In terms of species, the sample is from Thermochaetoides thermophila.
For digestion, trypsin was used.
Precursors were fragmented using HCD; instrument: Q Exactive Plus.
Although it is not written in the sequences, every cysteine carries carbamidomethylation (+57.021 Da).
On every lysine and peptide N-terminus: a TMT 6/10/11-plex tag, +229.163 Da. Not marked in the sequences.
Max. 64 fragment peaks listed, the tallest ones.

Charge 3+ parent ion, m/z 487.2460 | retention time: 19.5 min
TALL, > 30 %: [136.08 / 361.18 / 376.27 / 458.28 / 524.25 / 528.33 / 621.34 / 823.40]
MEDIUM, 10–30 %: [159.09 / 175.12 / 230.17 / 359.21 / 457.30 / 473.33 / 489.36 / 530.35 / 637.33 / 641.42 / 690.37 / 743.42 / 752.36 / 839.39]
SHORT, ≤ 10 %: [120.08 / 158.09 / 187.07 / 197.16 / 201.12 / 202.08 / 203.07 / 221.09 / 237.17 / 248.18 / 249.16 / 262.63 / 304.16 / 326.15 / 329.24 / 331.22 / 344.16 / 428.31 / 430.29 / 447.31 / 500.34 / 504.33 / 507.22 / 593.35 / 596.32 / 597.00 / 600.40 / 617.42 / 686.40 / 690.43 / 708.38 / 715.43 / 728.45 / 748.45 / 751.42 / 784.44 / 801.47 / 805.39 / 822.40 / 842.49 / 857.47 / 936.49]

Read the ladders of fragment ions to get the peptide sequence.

Since the precursor at m/z 487.2460 has charge 3+, its neutral mass is 1458.716 Da.

y series, reading in from the C-terminus, initial value water plus a proton (19.018):
y1 175.12: +156.10 = R
y2 304.16: +129.04 = E
y3 361.18: +57.02 = G
y4 524.25: +163.07 = Y
y5 637.33: +113.08 = L/I
y6 752.36: +115.03 = D
y7 839.39: +87.03 = S
Gap between the last y ion and the whole peptide (MH+): 620.33 = an open gap

For the b series, read from the N-terminus and start from a proton (1.007):
b1 359.21: +358.20 = E with the terminal +229.16
b2 458.28: +99.07 = V
b3 621.34: +163.06 = Y
b4 708.38: +87.04 = S
b5 823.40: +115.02 = D
b6 936.49: +113.09 = L/I

Record: peptide EVYSDLYGER, matched; mass 1458.719 Da, calculated. Telling L from I takes more than these masses.

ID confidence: secure, 99%
Labelled peaks: 136.08: imm. Y | 158.09: y1-NH3 | 175.12: y1 | 187.07: internal-GE | 203.07: internal-SD | 221.09: internal-YG | 230.17: whole tag | 262.63: y4²⁺ | 304.16: y2 | 331.22: a1 | 344.16: y3-NH3 | 359.21: b1 | 361.18: y3 | 430.29: a2 | 458.28: b2 | 507.22: y4-NH3 | 524.25: y4 | 593.35: a3 | 621.34: b3 | 637.33: y5 | 690.37: b4-H2O | 708.38: b4 | 752.36: y6 | 805.39: b5-H2O | 823.40: b5 | 839.39: y7 | 936.49: b6
Further peaks fit a co-eluting peptide: VQAISNQLK/3 at m/z 486.97, with 376.27: y1 | 457.30: b2 | 489.36: y2 | 528.33: b3 | 617.42: y3 | 641.42: b4 | 728.45: b5 | 842.49: b6